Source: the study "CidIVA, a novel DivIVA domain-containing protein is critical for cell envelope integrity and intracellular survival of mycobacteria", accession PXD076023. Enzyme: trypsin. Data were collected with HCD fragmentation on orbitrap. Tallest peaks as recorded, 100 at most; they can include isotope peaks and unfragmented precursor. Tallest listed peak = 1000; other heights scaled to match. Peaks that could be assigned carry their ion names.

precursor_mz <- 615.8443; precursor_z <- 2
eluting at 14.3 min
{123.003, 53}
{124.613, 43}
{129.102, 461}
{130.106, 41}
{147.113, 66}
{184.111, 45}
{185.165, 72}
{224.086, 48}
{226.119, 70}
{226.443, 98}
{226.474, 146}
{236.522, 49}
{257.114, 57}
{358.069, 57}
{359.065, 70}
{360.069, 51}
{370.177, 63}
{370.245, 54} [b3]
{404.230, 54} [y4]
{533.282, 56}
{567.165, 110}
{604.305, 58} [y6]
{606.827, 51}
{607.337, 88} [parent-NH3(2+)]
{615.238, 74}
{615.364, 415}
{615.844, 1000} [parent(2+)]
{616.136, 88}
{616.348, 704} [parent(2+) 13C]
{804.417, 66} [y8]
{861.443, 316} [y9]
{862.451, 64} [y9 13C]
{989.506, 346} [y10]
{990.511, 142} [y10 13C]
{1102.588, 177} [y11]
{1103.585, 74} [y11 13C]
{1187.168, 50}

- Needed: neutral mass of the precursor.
  Take the m/z, subtract 1.00728, multiply what remains by 2, and you get 1229.674 Da.

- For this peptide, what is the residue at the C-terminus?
  Arginine (R).

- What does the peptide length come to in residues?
  Number of residues: 12.

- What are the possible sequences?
    KLQGSLAEAASR [confident]